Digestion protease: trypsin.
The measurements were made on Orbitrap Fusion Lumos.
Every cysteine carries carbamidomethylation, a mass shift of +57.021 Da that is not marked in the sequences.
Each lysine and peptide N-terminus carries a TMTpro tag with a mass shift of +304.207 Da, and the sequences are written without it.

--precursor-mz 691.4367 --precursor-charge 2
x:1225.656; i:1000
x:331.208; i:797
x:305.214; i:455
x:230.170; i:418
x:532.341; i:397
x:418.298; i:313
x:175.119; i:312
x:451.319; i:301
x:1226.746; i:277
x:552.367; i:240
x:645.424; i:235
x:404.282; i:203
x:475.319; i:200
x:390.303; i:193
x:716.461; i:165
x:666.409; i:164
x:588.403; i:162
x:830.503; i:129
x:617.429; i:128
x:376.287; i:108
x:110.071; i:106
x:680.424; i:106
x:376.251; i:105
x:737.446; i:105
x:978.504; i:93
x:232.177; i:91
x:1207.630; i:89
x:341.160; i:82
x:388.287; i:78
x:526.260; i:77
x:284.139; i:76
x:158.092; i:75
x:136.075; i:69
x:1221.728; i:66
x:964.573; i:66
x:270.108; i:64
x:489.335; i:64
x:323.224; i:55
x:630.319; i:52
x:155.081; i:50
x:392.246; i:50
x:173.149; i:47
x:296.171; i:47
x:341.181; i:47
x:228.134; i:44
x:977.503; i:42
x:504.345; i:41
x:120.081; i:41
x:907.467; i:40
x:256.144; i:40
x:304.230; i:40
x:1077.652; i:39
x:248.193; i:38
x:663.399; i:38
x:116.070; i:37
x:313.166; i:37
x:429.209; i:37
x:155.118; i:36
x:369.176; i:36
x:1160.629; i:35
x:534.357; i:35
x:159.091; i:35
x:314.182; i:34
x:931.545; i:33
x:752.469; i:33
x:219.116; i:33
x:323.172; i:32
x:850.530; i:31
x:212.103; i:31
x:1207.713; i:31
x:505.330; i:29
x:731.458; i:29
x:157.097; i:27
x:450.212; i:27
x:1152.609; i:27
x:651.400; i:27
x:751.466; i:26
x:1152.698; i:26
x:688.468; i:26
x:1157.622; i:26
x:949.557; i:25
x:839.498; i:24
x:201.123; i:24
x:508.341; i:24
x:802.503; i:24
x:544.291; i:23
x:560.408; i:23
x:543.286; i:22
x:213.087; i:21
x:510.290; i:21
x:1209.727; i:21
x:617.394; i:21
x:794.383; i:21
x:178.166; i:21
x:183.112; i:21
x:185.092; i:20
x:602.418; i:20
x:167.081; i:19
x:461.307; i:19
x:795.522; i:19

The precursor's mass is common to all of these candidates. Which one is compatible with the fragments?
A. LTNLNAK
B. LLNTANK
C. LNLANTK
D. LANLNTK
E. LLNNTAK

Option C, LNLANTK.

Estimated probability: 0.99
Fragment assignments:
305.214: intact tag
390.303: a1
418.298: b1
451.319: y1
504.345: a2
532.341: b2
534.357: y2-H2O
552.367: y2
617.429: a3
645.424: b3
666.409: y3
688.468: a4
716.461: b4
737.446: y4
830.503: b5
850.530: y5
931.545: b6
964.573: y6
Probable co-eluting peptide: VAIYSPDGVR (2+), giving y1 175.119, y3 331.208, b2 475.319, y5 543.286, b3 588.403, y6 630.319, b4 751.466, y9 977.503